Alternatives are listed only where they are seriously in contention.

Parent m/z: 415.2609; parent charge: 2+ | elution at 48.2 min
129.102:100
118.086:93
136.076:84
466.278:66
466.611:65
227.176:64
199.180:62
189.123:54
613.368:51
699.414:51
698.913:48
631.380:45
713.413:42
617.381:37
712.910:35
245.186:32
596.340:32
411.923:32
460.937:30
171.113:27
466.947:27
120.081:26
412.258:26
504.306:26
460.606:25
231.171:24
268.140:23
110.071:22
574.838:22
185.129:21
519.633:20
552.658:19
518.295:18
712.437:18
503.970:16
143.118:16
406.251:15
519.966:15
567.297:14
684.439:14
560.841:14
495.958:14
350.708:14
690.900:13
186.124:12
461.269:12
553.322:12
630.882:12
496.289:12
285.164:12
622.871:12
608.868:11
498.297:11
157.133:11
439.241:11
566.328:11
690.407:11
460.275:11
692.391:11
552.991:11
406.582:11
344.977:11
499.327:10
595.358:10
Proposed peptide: KISIGNVV
How sure: 0.90
Calculated monoisotopic mass: 828.5069 Da; Precursor error: +0.4 ppm; Explained intensity: 14%; Protein match: Talin-1 (TLN1, Q9Y490); Residues: 7-14
Peak identities:
y1: 118.09
b5: 499.33
b6: 613.37
b7: 712.44
b6-H2O: 595.36
b6-NH3: 596.34
a7: 684.44
prec-H2O++: 406.25

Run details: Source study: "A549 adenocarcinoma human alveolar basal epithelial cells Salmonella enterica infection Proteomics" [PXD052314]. Organisms in this study: Escherichia coli and Homo sapiens. The sample: strain: A549; material: cells. The peptides went into the measurement without being digested by a protease. Measured on Orbitrap Exploris 480 (HCD).